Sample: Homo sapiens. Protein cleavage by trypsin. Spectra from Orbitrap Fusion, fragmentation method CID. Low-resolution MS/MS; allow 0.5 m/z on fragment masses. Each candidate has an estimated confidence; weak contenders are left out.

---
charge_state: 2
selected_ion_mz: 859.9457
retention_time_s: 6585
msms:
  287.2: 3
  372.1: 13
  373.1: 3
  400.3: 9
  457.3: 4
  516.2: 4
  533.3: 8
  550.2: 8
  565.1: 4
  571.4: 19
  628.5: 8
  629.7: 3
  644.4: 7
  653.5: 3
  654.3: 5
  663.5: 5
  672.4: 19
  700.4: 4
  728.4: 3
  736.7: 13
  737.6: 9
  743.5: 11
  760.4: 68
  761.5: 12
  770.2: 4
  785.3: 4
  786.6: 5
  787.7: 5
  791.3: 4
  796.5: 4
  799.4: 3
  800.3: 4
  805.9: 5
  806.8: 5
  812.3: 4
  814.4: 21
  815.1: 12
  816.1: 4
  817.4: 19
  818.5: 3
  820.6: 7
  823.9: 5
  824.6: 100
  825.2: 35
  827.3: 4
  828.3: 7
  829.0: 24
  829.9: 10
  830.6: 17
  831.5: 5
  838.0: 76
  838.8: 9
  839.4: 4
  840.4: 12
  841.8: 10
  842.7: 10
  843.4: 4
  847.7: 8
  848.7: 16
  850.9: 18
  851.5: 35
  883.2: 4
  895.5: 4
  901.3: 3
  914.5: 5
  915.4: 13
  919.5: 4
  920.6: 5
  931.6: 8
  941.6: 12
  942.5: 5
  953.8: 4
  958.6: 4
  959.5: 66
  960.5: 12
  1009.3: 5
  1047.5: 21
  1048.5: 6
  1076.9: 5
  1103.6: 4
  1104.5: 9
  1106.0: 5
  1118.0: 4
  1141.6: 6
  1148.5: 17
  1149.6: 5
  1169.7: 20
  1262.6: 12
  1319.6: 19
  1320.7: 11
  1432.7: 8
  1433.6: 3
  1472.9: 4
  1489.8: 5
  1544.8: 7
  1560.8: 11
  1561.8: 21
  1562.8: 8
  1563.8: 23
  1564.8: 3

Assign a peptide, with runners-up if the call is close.
(tmt)-GLGNTWTPIC(cam)NTR
Estimated confidence: 99%

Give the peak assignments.
550.2 → y_4
760.4 → y_6
1047.5 → y_8
1148.5 → y_9
1262.6 → y_10
1319.6 → y_11
1432.7 → y_12
287.2 → b_1
400.3 → b_2
457.3 → b_3
571.4 → b_4
672.4 → b_5
959.5 → b_7
1169.7 → b_9
1544.8 → b_12
533.3 → y_4-NH3
743.5 → y_6-NH3
843.4 → y_7-H2O
654.3 → b_5-H2O
840.4 → b_6-H2O
941.6 → b_7-H2O
644.4 → a_5
850.9 → parent-H2O^2
761.5 → y_6 M+1
960.5 → b_7 M+1
1048.5 → y_8 M+1
1149.6 → y_9 M+1
1320.7 → y_11 M+1
1433.6 → y_12 M+1